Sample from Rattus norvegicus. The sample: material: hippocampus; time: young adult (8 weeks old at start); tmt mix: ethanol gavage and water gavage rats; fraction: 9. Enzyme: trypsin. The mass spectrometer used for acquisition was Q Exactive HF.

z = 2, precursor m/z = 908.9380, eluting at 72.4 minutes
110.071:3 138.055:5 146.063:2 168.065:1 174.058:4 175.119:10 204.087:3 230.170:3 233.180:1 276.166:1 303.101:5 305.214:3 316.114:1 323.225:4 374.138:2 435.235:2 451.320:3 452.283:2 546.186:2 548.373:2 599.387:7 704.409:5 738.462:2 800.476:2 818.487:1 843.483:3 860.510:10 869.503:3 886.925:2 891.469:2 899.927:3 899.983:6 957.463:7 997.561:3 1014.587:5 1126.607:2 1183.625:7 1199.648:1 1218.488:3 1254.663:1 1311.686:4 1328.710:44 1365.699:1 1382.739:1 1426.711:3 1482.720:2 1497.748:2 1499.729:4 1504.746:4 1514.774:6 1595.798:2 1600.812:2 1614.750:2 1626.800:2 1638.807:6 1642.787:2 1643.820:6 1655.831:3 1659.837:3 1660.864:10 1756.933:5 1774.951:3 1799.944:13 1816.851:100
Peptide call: [+42.0106]-MEADGAGEQMRPLLTR
ID confidence: secure
Molecular formula: C74H125N23O26S2 | Monoisotopic mass: 1815.8608 Da | Intensity explained: 36% | Measured neutral mass: 1815.861 Da | Stretches of unproven order: A6-E8, Q9-R11, P12-L14
Assignments: 146.063 (a1), 174.058 (b1), 175.119 (y1), 276.166 (y2), 303.101 (b2), 316.114 (internal EAD), 374.138 (b3), 546.186 (b5), 599.387 (y5), 738.462 (y6-17), 869.503 (y7-17), 899.927 (precursor-18(2+)), 997.561 (y8-17), 1014.587 (y8), 1126.607 (y9-17), 1183.625 (y10-17), 1218.488 (b11), 1254.663 (y11-17), 1311.686 (y12-17), 1328.710 (y12), 1426.711 (y13-17), 1497.748 (y14-17), 1514.774 (y14), 1626.800 (y15-17), 1643.820 (y15)